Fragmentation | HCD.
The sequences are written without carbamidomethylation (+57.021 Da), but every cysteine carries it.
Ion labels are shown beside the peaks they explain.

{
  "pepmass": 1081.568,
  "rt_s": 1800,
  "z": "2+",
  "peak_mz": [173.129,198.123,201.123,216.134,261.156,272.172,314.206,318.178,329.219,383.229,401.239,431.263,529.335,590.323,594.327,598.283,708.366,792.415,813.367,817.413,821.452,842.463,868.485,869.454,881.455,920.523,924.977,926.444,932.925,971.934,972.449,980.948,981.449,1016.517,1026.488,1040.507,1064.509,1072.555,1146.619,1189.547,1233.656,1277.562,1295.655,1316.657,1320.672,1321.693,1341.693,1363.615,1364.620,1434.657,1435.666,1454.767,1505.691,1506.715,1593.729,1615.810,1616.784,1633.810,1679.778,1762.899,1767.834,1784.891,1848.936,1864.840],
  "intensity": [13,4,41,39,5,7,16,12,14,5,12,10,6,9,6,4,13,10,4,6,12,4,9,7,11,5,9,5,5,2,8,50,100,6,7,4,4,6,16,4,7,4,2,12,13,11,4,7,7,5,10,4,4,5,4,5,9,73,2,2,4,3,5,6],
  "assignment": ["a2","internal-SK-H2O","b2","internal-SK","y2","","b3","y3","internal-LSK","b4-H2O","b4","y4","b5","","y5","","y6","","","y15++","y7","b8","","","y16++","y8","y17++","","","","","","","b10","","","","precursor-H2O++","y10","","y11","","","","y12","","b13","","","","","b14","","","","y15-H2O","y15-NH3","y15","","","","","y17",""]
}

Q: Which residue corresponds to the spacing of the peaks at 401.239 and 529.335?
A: The peaks are 128.096 apart, matching lysine (K) with residue mass 128.095.

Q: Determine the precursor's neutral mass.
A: 2161.121 Da, which is the difference m/z − 1.00728 multiplied by 2.

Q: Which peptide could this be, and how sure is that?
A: TVLSKPTDSSPEVINYLGNK, 99%
Apparently also in the isolation window: LSPPSSSAASSYSFSDLNSTR, 2+, precursor 1081.01. Ions: 590.323 y5, 1026.488 y9, 1189.547 y10, 1363.615 y12, 1434.657 y13, 1505.691 y14